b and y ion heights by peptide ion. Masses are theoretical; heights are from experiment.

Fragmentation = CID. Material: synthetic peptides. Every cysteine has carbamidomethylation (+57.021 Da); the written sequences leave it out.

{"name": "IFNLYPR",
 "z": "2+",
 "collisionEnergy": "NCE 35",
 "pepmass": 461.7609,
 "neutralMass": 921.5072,
 "peakList": [[175.119, 3, "y1"], [261.160, 30, "b2"], [272.172, 15, "y2"], [331.685, 3, "y5^2"], [375.203, 21, "b3"], [405.219, 5, "y6^2"], [435.235, 41, "y3"], [488.287, 14, "b4"], [548.319, 20, "y4"], [651.350, 6, "b5"], [662.362, 100, "y5"], [748.403, 1, "b6"], [809.430, 9, "y6"]]}

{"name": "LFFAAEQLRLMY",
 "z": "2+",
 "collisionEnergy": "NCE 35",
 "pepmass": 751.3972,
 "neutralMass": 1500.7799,
 "peakList": [[261.160, 3, "b2"], [313.122, 10, "y2"], [408.228, 3, "b3"], [426.206, 8, "y3"], [476.750, 1, "y7^2"], [479.265, 3, "b4"], [512.268, 1, "y8^2"], [538.798, 62, "b9^2"], [550.302, 4, "b5"], [582.307, 33, "y4"], [595.340, 79, "b10^2"], [621.321, 8, "y10^2"], [660.860, 100, "b11^2"], [679.345, 5, "b6"], [694.855, 1, "y11^2"], [695.391, 14, "y5"], [807.404, 8, "b7"], [823.449, 9, "y6"], [920.488, 19, "b8"], [952.492, 13, "y7"], [1023.529, 10, "y8"], [1076.589, 49, "b9"], [1094.566, 7, "y9"], [1189.673, 65, "b10"], [1241.635, 7, "y10"], [1320.713, 8, "b11"], [1388.703, 1, "y11"]]}

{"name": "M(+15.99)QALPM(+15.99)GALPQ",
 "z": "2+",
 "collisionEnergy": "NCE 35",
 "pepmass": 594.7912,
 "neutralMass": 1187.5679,
 "peakList": [[244.129, 51, "y2"], [276.101, 1, "b2"], [347.138, 3, "b3"], [357.213, 16, "y3"], [428.250, 1, "y4"], [460.222, 21, "b4"], [485.272, 1, "y5"], [557.275, 1, "b5"], [632.307, 1, "y6"], [704.311, 2, "b6"], [729.360, 27, "y7"], [761.332, 1, "b7"], [832.369, 21, "b8"], [842.444, 2, "y8"], [913.481, 1, "y9"], [945.453, 100, "b9"], [1041.540, 3, "y10"], [1042.506, 1, "b10"]]}

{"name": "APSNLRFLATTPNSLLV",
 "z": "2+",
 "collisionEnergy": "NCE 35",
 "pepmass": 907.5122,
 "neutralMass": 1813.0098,
 "peakList": [[344.254, 1, "y3"], [370.172, 1, "b4"], [431.286, 1, "y4"], [450.259, 1, "b8^2"], [483.256, 3, "b5"], [536.301, 1, "b10^2"], [545.329, 1, "y5"], [586.825, 2, "b11^2"], [635.351, 2, "b12^2"], [639.357, 10, "b6"], [642.382, 64, "y6"], [666.388, 1, "y12^2"], [692.373, 8, "b13^2"], [735.889, 9, "b14^2"], [743.430, 40, "y7"], [779.951, 2, "y14^2"], [786.426, 11, "b7"], [792.431, 70, "b15^2"], [823.467, 2, "y15^2"], [844.477, 16, "y8"], [848.973, 89, "b16^2"], [899.510, 38, "b8"], [915.515, 3, "y9"], [970.547, 50, "b9"], [1028.599, 6, "y10"], [1071.595, 64, "b10"], [1172.642, 100, "b11"], [1175.667, 7, "y11"], [1269.695, 1, "b12"], [1331.768, 5, "y12"], [1383.738, 4, "b13"], [1444.852, 2, "y13"], [1470.770, 2, "b14"], [1558.895, 1, "y14"], [1583.854, 3, "b15"], [1645.927, 1, "y15"]]}

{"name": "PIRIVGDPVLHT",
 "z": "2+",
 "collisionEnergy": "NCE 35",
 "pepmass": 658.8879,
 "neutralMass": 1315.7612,
 "peakList": [[211.144, 1, "b2"], [257.124, 11, "y2"], [341.182, 1, "y6^2"], [367.245, 2, "b3"], [370.208, 4, "y3"], [376.227, 1, "b7^2"], [419.227, 2, "y8^2"], [424.753, 2, "b8^2"], [469.277, 2, "y4"], [474.287, 3, "b9^2"], [480.329, 3, "b4"], [530.829, 4, "b10^2"], [566.330, 58, "y5"], [579.398, 7, "b5"], [599.359, 94, "b11^2"], [636.419, 10, "b6"], [681.357, 1, "y6"], [738.378, 2, "y7"], [751.446, 100, "b7"], [837.446, 1, "y8"], [848.499, 3, "b8"], [947.567, 16, "b9"], [950.531, 3, "y9"], [1060.651, 52, "b10"], [1106.632, 2, "y10"], [1197.710, 1, "b11"], [1219.716, 1, "y11"]]}

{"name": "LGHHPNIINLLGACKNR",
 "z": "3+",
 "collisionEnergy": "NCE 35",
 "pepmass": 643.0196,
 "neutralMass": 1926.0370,
 "peakList": [[209.132, 1, "y3^2"], [223.119, 1, "b4^2"], [289.147, 4, "y4^2"], [289.162, 4, "y2"], [308.172, 10, "b3"], [353.177, 4, "y6^2"], [385.209, 3, "b7^2"], [409.719, 5, "y7^2"], [417.257, 11, "y3"], [441.751, 3, "b8^2"], [445.231, 13, "b4"], [466.261, 2, "y8^2"], [498.772, 22, "b9^2"], [523.282, 4, "y9^2"], [542.283, 8, "b5"], [555.314, 40, "b10^2"], [577.287, 11, "y4"], [579.824, 6, "y10^2"], [611.856, 12, "b11^2"], [648.325, 2, "y5"], [656.326, 1, "b6"], [675.886, 2, "b13^2"], [693.388, 5, "y12^2"], [705.346, 36, "y6"], [741.914, 100, "y13^2"], [755.901, 1, "b14^2"], [769.410, 7, "b7"], [810.444, 60, "y14^2"], [818.430, 14, "y7"], [819.948, 3, "b15^2"], [876.970, 3, "b16^2"], [878.973, 3, "y15^2"], [882.494, 5, "b8"], [907.484, 1, "y16^2"], [931.514, 4, "y8"], [996.537, 4, "b9"], [1045.557, 6, "y9"], [1109.621, 3, "b10"], [1158.641, 2, "y10"], [1222.705, 1, "b11"], [1271.725, 1, "y11"], [1279.727, 1, "b12"], [1350.764, 1, "b13"], [1385.768, 1, "y12"], [1510.795, 1, "b14"]]}

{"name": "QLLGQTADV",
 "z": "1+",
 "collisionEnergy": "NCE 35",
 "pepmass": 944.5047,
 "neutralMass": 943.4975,
 "peakList": [[304.150, 1, "y3"], [355.234, 4, "b3"], [405.198, 5, "y4"], [412.255, 7, "b4"], [533.257, 4, "y5"], [540.314, 14, "b5"], [590.278, 17, "y6"], [641.362, 10, "b6"], [703.362, 34, "y7"], [712.399, 21, "b7"], [816.446, 2, "y8"], [827.426, 100, "b8"]]}

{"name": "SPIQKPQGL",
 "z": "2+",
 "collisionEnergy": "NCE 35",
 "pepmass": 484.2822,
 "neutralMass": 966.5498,
 "peakList": [[185.092, 24, "b2"], [189.123, 9, "y2"], [298.176, 32, "b3"], [317.182, 3, "y3"], [326.195, 16, "b6^2"], [335.698, 13, "y6^2"], [390.224, 4, "b7^2"], [392.240, 93, "y7^2"], [414.235, 36, "y4"], [418.735, 64, "b8^2"], [426.235, 42, "b4"], [440.766, 100, "y8^2"], [542.330, 91, "y5"], [554.330, 17, "b5"], [651.382, 4, "b6"], [670.388, 89, "y6"], [779.441, 21, "b7"], [783.472, 57, "y7"], [836.462, 12, "b8"], [880.525, 1, "y8"]]}

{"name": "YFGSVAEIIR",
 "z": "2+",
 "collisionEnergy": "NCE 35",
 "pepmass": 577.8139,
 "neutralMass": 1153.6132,
 "peakList": [[175.119, 2, "y1"], [288.203, 7, "y2"], [301.187, 1, "y5^2"], [311.139, 24, "b2"], [368.160, 5, "b3"], [394.237, 1, "y7^2"], [401.287, 6, "y3"], [422.748, 1, "y8^2"], [455.193, 8, "b4"], [496.282, 3, "y9^2"], [530.330, 12, "y4"], [554.261, 14, "b5"], [601.367, 44, "y5"], [625.298, 4, "b6"], [700.435, 17, "y6"], [754.341, 4, "b7"], [787.467, 7, "y7"], [844.489, 100, "y8"], [867.425, 5, "b8"], [980.509, 4, "b9"], [991.557, 4, "y9"]]}